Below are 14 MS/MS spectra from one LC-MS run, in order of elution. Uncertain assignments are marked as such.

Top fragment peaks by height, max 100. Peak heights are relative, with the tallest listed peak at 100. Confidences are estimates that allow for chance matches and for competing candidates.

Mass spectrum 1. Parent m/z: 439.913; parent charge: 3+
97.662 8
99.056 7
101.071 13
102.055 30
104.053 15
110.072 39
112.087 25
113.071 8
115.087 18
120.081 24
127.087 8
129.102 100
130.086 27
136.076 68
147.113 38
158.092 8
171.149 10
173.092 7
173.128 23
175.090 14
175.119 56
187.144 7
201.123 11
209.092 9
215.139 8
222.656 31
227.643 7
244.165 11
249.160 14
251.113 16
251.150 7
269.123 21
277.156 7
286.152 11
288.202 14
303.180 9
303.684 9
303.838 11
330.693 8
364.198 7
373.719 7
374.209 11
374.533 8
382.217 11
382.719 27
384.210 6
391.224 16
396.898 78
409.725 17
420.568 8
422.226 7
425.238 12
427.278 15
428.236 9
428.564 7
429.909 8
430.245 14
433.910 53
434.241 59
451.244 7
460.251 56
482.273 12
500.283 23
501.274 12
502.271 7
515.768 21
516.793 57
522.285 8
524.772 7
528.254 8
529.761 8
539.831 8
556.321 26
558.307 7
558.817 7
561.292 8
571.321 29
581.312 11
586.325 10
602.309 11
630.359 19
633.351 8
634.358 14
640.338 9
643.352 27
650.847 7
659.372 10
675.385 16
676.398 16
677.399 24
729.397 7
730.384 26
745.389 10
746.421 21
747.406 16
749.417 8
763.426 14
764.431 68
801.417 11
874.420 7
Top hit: no confident match

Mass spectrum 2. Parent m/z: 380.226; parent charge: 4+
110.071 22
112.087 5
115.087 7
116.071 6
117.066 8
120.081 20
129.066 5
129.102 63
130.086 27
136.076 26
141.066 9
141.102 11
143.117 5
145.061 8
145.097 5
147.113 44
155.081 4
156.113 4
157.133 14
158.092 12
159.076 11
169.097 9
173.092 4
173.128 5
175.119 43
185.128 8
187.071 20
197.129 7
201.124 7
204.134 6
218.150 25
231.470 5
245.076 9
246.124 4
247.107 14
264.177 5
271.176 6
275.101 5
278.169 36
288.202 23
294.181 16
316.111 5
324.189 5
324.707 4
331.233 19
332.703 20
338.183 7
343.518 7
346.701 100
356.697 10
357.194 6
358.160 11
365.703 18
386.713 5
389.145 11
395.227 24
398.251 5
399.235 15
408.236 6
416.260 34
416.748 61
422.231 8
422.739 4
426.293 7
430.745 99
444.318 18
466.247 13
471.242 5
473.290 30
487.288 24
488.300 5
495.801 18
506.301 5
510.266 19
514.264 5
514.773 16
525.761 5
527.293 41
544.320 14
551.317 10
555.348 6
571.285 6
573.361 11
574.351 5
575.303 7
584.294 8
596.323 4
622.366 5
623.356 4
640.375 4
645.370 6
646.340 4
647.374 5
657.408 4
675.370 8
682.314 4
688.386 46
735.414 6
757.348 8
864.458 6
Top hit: IRREHPALQQLR selected as M+1 [high]
What each peak is: 175.119 is y1, 288.202 is y2, 416.260 is y3, 544.320 is y4, 657.408 is y5, 426.293 is b3, 278.169 is b4 2+, 346.701 is b5 2+, 231.470 is b5 3+, 395.227 is b6 2+, 430.745 is b7 2+, 487.288 is b8 2+, 551.317 is b9 2+, 158.092 is y1-NH3, 271.176 is y2-NH3, 398.251 is y3-H2O, 399.235 is y3-NH3, 527.293 is y4-NH3, 640.375 is y5-NH3, 675.370 is b5-NH3, 386.713 is b6-NH3 2+, 422.231 is b7-NH3 2+, 506.301 is parent 3+, 110.071 is imm. H, 112.087 is imm. R-NH3

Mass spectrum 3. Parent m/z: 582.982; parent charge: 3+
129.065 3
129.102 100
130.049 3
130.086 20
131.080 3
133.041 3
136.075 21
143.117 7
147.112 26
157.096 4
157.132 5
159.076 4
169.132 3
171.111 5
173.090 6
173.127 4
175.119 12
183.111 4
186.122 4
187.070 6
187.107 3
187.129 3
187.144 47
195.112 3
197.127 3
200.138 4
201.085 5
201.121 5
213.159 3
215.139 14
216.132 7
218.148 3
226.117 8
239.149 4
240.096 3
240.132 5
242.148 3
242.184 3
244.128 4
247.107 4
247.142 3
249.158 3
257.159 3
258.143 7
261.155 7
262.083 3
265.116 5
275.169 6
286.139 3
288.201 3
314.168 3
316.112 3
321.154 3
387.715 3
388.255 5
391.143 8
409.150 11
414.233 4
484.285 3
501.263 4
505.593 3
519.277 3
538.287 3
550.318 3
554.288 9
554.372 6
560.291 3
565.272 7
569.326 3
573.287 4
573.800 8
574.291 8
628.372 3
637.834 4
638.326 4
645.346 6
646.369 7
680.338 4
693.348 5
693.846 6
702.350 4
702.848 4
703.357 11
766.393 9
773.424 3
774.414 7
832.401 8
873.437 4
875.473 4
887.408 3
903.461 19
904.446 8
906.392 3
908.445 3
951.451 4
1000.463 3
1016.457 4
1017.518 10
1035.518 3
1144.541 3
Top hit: TIKEGVSKAEAEDIQK selected as M+1 [high]
What each peak is: 147.112 is y1, 275.169 is y2, 388.255 is y3, 703.357 is y6, 832.401 is y7, 637.834 is y12 2+, 702.350 is y13 2+, 766.393 is y14 2+, 215.139 is b2, 628.372 is b6, 129.102 is y1-H2O, 130.086 is y1-NH3, 257.159 is y2-H2O, 258.143 is y2-NH3, 693.348 is y13-H2O 2+, 693.846 is y13-NH3 2+, 197.127 is b2-H2O, 187.144 is a2, 226.117 is internal-GVS-H2O, 244.128 is internal-GVS, 286.139 is internal-EGV, 316.112 is internal-AED, 414.233 is internal-KEGV, 702.848 is y13 2+ M+1

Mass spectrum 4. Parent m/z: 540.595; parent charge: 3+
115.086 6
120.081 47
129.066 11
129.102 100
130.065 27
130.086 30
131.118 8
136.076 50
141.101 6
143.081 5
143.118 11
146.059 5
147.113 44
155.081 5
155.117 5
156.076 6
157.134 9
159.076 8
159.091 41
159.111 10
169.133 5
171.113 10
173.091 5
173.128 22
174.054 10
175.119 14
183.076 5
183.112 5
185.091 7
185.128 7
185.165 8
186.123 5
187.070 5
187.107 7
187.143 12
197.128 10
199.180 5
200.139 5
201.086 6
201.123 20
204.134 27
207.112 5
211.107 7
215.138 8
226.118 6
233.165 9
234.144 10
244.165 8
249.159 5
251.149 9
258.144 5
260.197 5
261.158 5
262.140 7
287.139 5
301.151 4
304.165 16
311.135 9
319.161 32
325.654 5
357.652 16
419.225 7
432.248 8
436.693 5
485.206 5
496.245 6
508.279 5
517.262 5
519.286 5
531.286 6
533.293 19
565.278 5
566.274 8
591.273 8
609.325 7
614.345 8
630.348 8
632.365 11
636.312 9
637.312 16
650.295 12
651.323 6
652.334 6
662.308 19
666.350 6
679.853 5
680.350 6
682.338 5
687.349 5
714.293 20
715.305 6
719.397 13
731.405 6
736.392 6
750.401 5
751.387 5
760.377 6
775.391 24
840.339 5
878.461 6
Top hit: RHM(ox)GTDWSVTIDGK selected as M+1 [high]
What each peak is: 147.113 is y1, 204.134 is y2, 319.161 is y3, 432.248 is y4, 533.293 is y5, 632.365 is y6, 719.397 is y7, 714.293 is b6, 357.652 is b6 2+, 129.102 is y1-H2O, 130.086 is y1-NH3, 186.123 is y2-H2O, 187.107 is y2-NH3, 301.151 is y3-H2O, 258.144 is y5-H2O 2+, 614.345 is y6-H2O, 650.295 is b6-CH4SO, 485.206 is b8-H2O 2+, 159.091 is imm. W

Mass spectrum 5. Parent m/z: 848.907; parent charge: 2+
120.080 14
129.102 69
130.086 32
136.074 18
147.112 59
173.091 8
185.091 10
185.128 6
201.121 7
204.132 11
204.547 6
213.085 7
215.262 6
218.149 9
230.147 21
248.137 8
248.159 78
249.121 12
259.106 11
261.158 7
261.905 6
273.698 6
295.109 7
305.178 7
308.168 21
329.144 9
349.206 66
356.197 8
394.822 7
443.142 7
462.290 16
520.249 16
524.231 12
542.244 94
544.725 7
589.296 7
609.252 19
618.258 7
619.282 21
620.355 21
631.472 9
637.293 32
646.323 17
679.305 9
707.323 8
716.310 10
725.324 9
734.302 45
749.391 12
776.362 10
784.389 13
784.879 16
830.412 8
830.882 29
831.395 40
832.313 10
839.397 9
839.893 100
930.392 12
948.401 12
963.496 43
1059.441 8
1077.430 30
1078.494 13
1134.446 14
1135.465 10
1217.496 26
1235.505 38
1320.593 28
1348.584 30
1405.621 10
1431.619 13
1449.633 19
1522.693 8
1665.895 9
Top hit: EFEGRDN(deam)VEGTLTTK [fairly high]
What each peak is: 147.112 is y1, 248.159 is y2, 349.206 is y3, 462.290 is y4, 620.355 is y6, 749.391 is y7, 963.496 is y9, 646.323 is y12 2+, 784.389 is y14 2+, 619.282 is b5, 734.302 is b6, 948.401 is b8, 1077.430 is b9, 1134.446 is b10, 1235.505 is b11, 618.258 is b11 2+, 1348.584 is b12, 1449.633 is b13, 725.324 is b13 2+, 129.102 is y1-H2O, 130.086 is y1-NH3, 230.147 is y2-H2O, 259.106 is b2-H2O, 832.313 is b7-NH3, 930.392 is b8-H2O, 1059.441 is b9-H2O, 1217.496 is b11-H2O, 609.252 is b11-H2O 2+, 1431.619 is b13-H2O, 716.310 is b13-H2O 2+, 249.121 is a2, 1320.593 is a12, 839.893 is parent-H2O 2+, 120.080 is imm. F

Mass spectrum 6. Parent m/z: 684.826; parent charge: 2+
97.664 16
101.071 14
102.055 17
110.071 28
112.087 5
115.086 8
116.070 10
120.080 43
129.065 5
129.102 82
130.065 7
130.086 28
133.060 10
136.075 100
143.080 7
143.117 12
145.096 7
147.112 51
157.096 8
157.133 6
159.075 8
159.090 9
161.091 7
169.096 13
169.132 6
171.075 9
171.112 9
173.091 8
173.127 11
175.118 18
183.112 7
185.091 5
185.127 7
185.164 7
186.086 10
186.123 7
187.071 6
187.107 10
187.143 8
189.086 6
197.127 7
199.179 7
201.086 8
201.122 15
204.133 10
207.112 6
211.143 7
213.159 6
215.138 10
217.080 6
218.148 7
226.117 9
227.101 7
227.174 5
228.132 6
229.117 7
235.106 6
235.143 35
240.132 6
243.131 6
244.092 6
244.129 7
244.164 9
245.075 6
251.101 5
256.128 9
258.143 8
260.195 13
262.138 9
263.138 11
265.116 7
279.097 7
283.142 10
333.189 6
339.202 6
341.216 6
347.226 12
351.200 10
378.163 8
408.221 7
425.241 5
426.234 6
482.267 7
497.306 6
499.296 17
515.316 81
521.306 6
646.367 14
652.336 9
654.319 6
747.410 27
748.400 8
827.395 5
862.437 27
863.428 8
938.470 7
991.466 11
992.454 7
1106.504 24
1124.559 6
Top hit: VYDEN(deam)TFPQVR [high]
What each peak is: 175.118 is y1, 499.296 is y4, 646.367 is y5, 747.410 is y6, 862.437 is y7, 1106.504 is y9, 263.138 is b2, 378.163 is b3, 482.267 is y4-NH3, 235.143 is a2, 101.071 is imm. Q, 102.055 is imm. E, 112.087 is imm. R-NH3, 120.080 is imm. F, 136.075 is imm. Y

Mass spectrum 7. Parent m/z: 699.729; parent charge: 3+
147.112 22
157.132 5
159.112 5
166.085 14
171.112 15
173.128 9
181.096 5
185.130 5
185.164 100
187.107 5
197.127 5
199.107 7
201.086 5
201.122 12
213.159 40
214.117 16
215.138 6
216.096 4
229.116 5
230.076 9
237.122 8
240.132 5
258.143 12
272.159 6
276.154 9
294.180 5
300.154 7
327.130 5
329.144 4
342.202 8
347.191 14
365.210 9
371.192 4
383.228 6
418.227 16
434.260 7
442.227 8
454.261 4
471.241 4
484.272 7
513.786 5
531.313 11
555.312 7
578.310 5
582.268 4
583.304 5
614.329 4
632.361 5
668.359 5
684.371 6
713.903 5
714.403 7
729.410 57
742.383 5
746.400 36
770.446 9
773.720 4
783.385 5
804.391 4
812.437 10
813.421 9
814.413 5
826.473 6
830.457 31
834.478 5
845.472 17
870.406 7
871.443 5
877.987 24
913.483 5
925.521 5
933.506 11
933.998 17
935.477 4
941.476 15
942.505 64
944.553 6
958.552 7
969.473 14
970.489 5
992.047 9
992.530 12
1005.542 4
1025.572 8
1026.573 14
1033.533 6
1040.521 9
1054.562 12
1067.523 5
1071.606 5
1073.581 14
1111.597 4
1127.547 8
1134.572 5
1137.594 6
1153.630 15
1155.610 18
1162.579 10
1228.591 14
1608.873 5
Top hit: LVESQLRQAQITPTLAAEK selected as M+1 [high]
What each peak is: 147.112 is y1, 276.154 is y2, 347.191 is y3, 418.227 is y4, 531.313 is y5, 632.361 is y6, 729.410 is y7, 365.210 is y7 2+, 830.457 is y8, 1071.606 is y10, 713.903 is y13 2+, 770.446 is y14 2+, 834.478 is y15 2+, 877.987 is y16 2+, 942.505 is y17 2+, 992.047 is y18 2+, 213.159 is b2, 342.202 is b3, 826.473 is b7, 1025.572 is b9, 1153.630 is b10, 258.143 is y2-H2O, 812.437 is y8-H2O, 813.421 is y8-NH3, 925.521 is y9-H2O, 1054.562 is y10-NH3, 933.506 is y17-H2O 2+, 933.998 is y17-NH3 2+, 185.164 is a2, 157.132 is internal-LA-CO, 171.112 is internal-TP-CO, 181.096 is internal-TP-H2O, 185.130 is internal-LA, 197.127 is internal-IT-H2O, 199.107 is internal-TP, 201.086 is internal-AE, 201.122 is internal-VE-CO, 215.138 is internal-IT, 216.096 is internal-SQ, 229.116 is internal-VE, 300.154 is internal-TPT, 383.228 is internal-PTLA, 454.261 is internal-PTLAA, 583.304 is internal-PTLAAE, 714.403 is y13 2+ M+1, 1026.573 is b9 M+1

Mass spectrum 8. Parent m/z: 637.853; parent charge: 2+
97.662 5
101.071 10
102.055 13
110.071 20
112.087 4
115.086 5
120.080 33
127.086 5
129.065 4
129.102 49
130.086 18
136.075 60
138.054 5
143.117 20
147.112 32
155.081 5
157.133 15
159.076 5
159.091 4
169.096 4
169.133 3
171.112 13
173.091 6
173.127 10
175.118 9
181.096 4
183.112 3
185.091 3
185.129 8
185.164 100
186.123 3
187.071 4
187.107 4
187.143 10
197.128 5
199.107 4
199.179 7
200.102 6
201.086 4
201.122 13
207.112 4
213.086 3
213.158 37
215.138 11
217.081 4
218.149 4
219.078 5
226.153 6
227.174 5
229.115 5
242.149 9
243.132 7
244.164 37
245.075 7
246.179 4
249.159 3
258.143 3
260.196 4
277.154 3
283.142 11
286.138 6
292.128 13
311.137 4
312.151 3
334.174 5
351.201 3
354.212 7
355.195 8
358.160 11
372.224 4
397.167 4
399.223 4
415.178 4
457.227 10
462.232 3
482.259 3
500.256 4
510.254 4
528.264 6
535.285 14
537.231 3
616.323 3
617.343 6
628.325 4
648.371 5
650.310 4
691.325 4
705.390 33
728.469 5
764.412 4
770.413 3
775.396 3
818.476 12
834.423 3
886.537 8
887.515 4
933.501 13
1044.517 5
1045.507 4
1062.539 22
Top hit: VIEN(deam)IGIYQPK [high]
What each peak is: 147.112 is y1, 244.164 is y2, 372.224 is y3, 535.285 is y4, 648.371 is y5, 705.390 is y6, 818.476 is y7, 933.501 is y8, 1062.539 is y9, 213.158 is b2, 457.227 is b4, 129.102 is y1-H2O, 130.086 is y1-NH3, 226.153 is y2-H2O, 354.212 is y3-H2O, 355.195 is y3-NH3, 1045.507 is y9-NH3, 185.164 is a2, 143.117 is internal-IG-CO, 171.112 is internal-IG, 201.122 is internal-N(deam)I-CO, 215.138 is internal-IE-CO, 217.081 is internal-EN(deam)-CO, 229.115 is internal-N(deam)I, 243.132 is internal-IE, 245.075 is internal-EN(deam), 249.159 is internal-IY-CO, 277.154 is internal-IY, 286.138 is internal-N(deam)IG, 292.128 is internal-YQ, 334.174 is internal-GIY, 358.160 is internal-IEN(deam), 399.223 is internal-N(deam)IGI, 415.178 is internal-EN(deam)IG, 462.232 is internal-GIYQ, 101.071 is imm. Q, 102.055 is imm. E, 136.075 is imm. Y

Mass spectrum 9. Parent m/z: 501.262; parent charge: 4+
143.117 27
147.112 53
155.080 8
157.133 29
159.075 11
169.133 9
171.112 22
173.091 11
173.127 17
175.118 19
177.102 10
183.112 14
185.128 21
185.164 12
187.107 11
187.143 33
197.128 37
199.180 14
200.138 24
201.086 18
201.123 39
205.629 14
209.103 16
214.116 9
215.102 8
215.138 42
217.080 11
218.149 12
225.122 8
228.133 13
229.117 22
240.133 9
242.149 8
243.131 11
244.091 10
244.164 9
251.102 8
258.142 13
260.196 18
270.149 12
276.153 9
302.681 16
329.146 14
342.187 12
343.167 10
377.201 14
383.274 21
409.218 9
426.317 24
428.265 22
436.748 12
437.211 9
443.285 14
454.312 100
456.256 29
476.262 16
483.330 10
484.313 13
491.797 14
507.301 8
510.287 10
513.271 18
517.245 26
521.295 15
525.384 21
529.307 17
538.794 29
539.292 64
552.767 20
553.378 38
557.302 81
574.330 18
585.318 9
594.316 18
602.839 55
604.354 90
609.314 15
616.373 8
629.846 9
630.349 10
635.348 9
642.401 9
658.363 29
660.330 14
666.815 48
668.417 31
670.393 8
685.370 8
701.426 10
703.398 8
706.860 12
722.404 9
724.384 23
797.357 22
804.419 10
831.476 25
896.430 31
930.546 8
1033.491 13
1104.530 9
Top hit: ERGITIN(deam)IAHVEYQTEK [fairly high]; or ERGITINIAHVEYQTEK selected as M+1 [very low]
Deamidation and a 13C precursor both add about 1 Da.
What each peak is for the leading candidate: 147.112 is y1, 276.153 is y2, 377.201 is y3, 797.357 is y6, 896.430 is y7, 1033.491 is y8, 517.245 is y8 2+, 1104.530 is y9, 552.767 is y9 2+, 609.314 is y10 2+, 666.815 is y11 2+, 343.167 is b3, 456.256 is b4, 557.302 is b5, 670.393 is b6, 258.142 is y2-H2O, 539.292 is b5-H2O, 270.149 is b5-H2O 2+, 476.262 is b9-H2O 2+, 804.419 is b14-H2O 2+, 529.307 is a5, 437.211 is internal-N(deam)IAH

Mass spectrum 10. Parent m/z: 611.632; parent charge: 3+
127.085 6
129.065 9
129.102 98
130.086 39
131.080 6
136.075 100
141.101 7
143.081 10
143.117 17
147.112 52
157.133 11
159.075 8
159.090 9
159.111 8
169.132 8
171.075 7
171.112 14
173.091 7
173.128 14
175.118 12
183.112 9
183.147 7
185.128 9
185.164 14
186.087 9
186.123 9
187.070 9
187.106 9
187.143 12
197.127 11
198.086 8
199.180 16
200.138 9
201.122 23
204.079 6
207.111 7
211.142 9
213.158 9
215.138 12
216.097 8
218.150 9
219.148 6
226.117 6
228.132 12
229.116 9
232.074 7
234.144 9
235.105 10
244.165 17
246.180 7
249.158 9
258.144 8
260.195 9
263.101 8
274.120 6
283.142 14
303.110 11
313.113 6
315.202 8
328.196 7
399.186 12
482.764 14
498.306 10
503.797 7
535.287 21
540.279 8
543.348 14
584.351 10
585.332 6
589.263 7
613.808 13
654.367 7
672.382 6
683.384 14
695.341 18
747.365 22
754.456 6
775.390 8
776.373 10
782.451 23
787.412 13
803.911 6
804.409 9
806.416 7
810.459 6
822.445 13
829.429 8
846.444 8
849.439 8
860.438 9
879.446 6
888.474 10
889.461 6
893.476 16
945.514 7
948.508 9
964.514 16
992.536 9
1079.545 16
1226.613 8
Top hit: QSDIYFN(deam)AAGDRAYLK [high]
What each peak is: 147.112 is y1, 260.195 is y2, 822.445 is y7, 893.476 is y8, 964.514 is y9, 482.764 is y9 2+, 1079.545 is y10, 540.279 is y10 2+, 1226.613 is y11, 613.808 is y11 2+, 695.341 is y12 2+, 216.097 is b2, 129.102 is y1-H2O, 130.086 is y1-NH3, 198.086 is b2-H2O, 313.113 is b3-H2O, 589.263 is b5-H2O, 136.075 is imm. Y

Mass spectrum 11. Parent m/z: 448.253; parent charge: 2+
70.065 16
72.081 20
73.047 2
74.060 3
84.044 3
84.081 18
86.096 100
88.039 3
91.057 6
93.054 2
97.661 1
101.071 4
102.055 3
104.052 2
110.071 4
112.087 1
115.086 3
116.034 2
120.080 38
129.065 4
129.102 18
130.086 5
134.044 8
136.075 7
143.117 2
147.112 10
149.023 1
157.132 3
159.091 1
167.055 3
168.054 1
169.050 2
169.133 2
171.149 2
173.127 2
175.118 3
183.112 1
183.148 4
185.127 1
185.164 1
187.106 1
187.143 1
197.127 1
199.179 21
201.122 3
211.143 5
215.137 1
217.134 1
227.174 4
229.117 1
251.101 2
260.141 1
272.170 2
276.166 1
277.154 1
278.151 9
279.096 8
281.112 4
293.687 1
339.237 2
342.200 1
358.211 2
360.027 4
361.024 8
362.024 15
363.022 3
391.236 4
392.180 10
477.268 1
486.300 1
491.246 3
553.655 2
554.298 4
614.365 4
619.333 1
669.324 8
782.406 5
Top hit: LLDYLMK [fairly high]
What each peak is: 147.112 is y1, 278.151 is y2, 391.236 is y3, 554.298 is y4, 669.324 is y5, 782.406 is y6, 227.174 is b2, 342.200 is b3, 129.102 is y1-H2O, 130.086 is y1-NH3, 260.141 is y2-H2O, 199.179 is a2, 392.180 is internal-LDY, 84.081 is imm. K-NH3, 86.096 is imm. L/I, 88.039 is imm. D, 104.052 is imm. M, 136.075 is imm. Y

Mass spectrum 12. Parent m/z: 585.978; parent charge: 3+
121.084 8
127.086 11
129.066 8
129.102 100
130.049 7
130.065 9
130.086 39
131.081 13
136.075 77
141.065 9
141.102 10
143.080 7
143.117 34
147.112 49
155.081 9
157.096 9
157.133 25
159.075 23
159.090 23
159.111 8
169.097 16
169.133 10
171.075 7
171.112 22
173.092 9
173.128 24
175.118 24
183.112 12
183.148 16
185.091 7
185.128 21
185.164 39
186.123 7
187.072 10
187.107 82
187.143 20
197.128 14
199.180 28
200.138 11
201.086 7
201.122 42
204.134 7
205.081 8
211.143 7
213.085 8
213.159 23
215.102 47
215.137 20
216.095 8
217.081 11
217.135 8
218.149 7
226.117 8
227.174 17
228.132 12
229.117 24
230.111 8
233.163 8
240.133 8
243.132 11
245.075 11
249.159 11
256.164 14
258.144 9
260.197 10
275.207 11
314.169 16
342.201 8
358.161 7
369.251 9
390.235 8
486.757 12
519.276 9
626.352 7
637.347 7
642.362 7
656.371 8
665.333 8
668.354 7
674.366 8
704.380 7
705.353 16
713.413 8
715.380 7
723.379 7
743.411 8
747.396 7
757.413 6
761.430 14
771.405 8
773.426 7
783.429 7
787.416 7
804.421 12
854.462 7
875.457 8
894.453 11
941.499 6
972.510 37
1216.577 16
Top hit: DVVLLDQ(deam)PAVWEDKK [high]
What each peak is: 147.112 is y1, 275.207 is y2, 390.235 is y3, 519.276 is y4, 705.353 is y5, 804.421 is y6, 875.457 is y7, 972.510 is y8, 486.757 is y8 2+, 1216.577 is y10, 665.333 is y11 2+, 771.405 is y13 2+, 215.102 is b2, 314.169 is b3, 129.102 is y1-H2O, 130.086 is y1-NH3, 637.347 is b6-H2O, 187.107 is a2, 342.201 is internal-LLD, 358.161 is internal-LDQ(deam), 159.090 is imm. W

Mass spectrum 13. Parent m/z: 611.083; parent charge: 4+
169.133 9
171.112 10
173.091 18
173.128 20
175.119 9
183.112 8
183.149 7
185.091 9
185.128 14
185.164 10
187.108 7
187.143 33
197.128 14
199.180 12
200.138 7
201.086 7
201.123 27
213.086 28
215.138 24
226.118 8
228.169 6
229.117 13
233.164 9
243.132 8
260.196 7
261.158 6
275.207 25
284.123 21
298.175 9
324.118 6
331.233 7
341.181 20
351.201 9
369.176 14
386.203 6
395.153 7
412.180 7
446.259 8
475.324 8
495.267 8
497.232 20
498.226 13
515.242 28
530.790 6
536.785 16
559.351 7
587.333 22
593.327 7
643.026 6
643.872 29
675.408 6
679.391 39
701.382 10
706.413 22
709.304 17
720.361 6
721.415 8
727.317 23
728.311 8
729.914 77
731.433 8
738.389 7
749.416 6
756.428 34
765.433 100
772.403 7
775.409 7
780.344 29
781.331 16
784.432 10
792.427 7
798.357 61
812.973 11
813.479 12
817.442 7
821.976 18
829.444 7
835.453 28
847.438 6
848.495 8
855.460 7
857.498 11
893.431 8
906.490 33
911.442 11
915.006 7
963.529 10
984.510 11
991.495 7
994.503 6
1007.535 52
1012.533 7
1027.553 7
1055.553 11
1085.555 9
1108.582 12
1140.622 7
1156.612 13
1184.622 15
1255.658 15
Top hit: QSGLEPDALATAILNRDAETVKK selected as M+1 [high]
What each peak is: 275.207 is y2, 475.324 is y4, 675.408 is y6, 530.790 is y9 2+, 587.333 is y10 2+, 643.872 is y11 2+, 679.391 is y12 2+, 729.914 is y13 2+, 765.433 is y14 2+, 821.976 is y15 2+, 857.498 is y16 2+, 915.006 is y17 2+, 963.529 is y18 2+, 1156.612 is y22 2+, 386.203 is b4, 515.242 is b5, 727.317 is b7, 798.357 is b8, 911.442 is b9, 756.428 is y14-H2O 2+, 812.973 is y15-H2O 2+, 848.495 is y16-H2O 2+, 906.490 is y17-NH3 2+, 369.176 is b4-NH3, 497.232 is b5-H2O, 498.226 is b5-NH3, 709.304 is b7-H2O, 780.344 is b8-H2O, 781.331 is b8-NH3, 893.431 is b9-H2O, 171.112 is internal-GL, 173.091 is internal-AT, 173.128 is internal-TV-CO, 183.112 is internal-TV-H2O, 185.091 is internal-PD-CO, 185.128 is internal-AL, 201.086 is internal-AE, 201.123 is internal-TV, 213.086 is internal-PD, 215.138 is internal-LE-CO, 228.169 is internal-VK, 243.132 is internal-LE, 284.123 is internal-PDA, 813.479 is y15-H2O 2+ M+1

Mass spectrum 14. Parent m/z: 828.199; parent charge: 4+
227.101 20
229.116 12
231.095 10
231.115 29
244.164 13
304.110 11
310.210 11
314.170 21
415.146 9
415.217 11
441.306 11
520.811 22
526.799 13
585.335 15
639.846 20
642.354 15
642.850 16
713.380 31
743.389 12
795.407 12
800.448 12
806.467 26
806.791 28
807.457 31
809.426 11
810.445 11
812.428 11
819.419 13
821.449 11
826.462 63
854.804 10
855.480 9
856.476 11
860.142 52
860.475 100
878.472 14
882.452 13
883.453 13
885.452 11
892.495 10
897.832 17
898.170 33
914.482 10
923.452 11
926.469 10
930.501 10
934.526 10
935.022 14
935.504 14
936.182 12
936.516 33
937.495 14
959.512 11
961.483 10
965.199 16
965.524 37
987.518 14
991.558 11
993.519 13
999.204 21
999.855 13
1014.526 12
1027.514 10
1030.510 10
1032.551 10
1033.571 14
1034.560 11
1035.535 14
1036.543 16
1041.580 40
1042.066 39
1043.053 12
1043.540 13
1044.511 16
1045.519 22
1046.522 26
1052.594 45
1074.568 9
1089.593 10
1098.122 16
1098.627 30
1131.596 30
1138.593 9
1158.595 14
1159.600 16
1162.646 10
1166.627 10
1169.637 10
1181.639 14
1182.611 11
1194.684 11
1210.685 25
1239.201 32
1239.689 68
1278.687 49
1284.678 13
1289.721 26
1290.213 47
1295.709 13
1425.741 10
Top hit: LAETSDLTGPQLTILSRLDN(deam)EGPARISQIAK selected as M+1 [fairly high]
What each peak is: 520.811 is y10 2+, 585.335 is y11 2+, 1284.678 is y12, 642.850 is y12 2+, 878.472 is y16 2+, 935.022 is y17 2+, 991.558 is y18 2+, 1042.066 is y19 2+, 1098.627 is y20 2+, 1162.646 is y21 2+, 1239.689 is y23 2+, 1290.213 is y24 2+, 860.475 is y24 3+, 898.170 is y25 3+, 936.516 is y26 3+, 965.524 is y27 3+, 999.204 is y28 3+, 314.170 is b3, 415.217 is b4, 1425.741 is b27 2+, 993.519 is b28 3+, 1033.571 is y19-NH3 2+, 441.306 is internal-LTIL

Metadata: Palaeoproteomic analysis of dental calculus from premodern commoners buried in an urban cemetery, used to identify dietary proteins and assess the accessibility of food items. Calculus from each individual was extracted separately, and EDTA and pellet fractions were analysed by LC-MS/MS alongside bone collagen stable isotope analysis. Recorded for this sample: organism: Homo sapiens; material: dental calculus (archaeological). The digesting enzyme was trypsin. The mass spectrometer used was Q Exactive Plus, with HCD as the fragmentation method.